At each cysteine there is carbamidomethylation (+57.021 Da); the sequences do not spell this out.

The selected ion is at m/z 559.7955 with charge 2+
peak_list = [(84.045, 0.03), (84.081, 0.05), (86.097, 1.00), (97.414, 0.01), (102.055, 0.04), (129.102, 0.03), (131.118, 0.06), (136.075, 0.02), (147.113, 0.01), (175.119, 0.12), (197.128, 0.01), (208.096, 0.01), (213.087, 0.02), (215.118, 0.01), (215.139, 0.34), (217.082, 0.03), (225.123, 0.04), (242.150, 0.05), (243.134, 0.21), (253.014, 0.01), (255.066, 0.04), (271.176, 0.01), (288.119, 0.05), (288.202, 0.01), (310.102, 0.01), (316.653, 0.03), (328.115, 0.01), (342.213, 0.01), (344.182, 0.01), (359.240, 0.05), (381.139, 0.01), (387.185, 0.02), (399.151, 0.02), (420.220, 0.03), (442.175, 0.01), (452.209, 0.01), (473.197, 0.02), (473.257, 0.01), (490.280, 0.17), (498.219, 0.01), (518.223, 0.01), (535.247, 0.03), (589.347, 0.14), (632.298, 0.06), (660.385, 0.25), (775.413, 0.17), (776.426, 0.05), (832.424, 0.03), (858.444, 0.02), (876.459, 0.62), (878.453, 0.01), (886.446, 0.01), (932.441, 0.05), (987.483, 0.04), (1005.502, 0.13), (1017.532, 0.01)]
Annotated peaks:
- 175.12: y1 +R
- 288.20: y2 +L
- 359.24: y3 +A
- 490.28: y4 +M
- 589.35: y5 +V
- 660.39: y6 +A
- 775.41: y7 +D
- 876.46: y8 +T
- 1005.50: y9 +Q[Deamidated]
- 243.13: b2 +IQ[Deamidated]
- 344.18: b3 +T
- 271.18: y2-NH3
- 342.21: y3-NH3
- 473.26: y4-NH3
- 858.44: y8-H2O
- 987.48: y9-H2O
- 225.12: b2-H2O
- 215.14: a2
- 217.08: internal-TD
- 288.12: internal-TDA
- 387.19: internal-TDAV
- 86.10: immonium L/I
- 776.43: y7 13C
Leading candidate: IQ[Deamidated]TDAVMALR 99%
Formula: C47H83N13O16S
Calculated monoisotopic mass: 1117.5801 Da
Mass error: -3.3 ppm
Explained intensity: 81%
Bonds covered: 9 of 9
Measured neutral mass: 1117.576 Da
Order not fixed by the main ion series: none

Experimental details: Sample organism: Xenopus tropicalis. The sample: material: whole embryo lysate, soluble fraction; genotype: wild type; treatment: uninjected control; time: stage 11.5. Measured on LTQ Orbitrap Elite.